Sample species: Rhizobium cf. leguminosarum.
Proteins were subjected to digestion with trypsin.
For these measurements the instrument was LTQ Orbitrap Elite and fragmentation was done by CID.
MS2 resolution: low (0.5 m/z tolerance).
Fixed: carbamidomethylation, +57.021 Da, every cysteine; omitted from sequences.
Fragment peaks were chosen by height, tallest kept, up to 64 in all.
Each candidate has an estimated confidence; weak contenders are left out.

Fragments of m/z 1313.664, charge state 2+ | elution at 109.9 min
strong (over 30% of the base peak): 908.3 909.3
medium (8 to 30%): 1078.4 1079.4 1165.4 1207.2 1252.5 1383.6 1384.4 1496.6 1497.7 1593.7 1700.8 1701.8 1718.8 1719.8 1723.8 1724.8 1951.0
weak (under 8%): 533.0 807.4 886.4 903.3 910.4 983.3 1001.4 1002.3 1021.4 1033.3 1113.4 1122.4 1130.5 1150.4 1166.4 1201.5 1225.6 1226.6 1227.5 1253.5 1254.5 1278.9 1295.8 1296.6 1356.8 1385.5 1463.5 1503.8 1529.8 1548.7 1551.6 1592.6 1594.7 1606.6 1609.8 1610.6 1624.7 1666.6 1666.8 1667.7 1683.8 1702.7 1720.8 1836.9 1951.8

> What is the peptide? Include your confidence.
TLGLGYANIGGLLMSSGIPYDSAEAR
Confidence: confident, 99%

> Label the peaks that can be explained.
* 908.3 = y8
* 909.3 = y8 iso1
* 1723.8 = y17
* 1718.8 = b18
* 1724.8 = y17 iso1
* 1252.5 = y12
* 1719.8 = b18 iso1
* 1383.6 = y13
* 1384.4 = y13 iso1
* 1701.8 = b18-NH3
* 1078.4 = y10
* 1165.4 = y11
* 1700.8 = b18-H2O
* 1497.7 = y14 iso1
* 1079.4 = y10 iso1
* 1496.6 = y14
* 1951.0 = y19
* 1548.7 = b16
* 533.0 = y5
* 1253.5 = y12 iso1
* 1166.4 = y11 iso1
* 1702.7 = b18-NH3 iso1
* 1130.5 = b12
* 1226.6 = b13-NH3
* 1836.9 = y18
* 1356.8 = b14-H2O
* 1666.8 = y16
* 1610.6 = y15 iso1
* 1227.5 = b13-NH3 iso1
* 1021.4 = y9
* 1951.8 = y19 iso1
* 1609.8 = y15
* 903.3 = b9
* 886.4 = b9-NH3
* 1225.6 = b13-H2O

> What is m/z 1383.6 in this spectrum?
m/z 1383.6 represents y13, namely the last 13 residues (MSSGIPYDSAEAR), charge 1+.

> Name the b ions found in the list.
b9, b12, b16 and b18.

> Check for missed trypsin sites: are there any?
None.